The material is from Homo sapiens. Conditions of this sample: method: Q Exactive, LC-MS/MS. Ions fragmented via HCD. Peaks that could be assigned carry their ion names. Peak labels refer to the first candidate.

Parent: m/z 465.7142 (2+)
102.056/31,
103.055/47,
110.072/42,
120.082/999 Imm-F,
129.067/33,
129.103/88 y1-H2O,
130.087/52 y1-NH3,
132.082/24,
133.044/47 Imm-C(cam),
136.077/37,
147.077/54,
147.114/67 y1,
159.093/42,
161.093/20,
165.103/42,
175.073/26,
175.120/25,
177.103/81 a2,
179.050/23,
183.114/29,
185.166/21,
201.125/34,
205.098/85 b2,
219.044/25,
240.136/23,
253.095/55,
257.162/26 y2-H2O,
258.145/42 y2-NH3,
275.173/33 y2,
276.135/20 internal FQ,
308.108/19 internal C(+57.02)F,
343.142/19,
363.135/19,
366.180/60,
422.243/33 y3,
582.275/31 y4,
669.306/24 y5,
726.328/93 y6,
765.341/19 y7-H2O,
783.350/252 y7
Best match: FGGSC(+57.02)FQK [near certain]
Modified residues: carbamidomethylation on C5
Chemical formula: C41H59N11O12S
Precursor mass error: +7.8 ppm
Intensity explained: 73%
Taxon: Homo sapiens
Neutral mass: 929.414 Da
Stretches of unproven order: none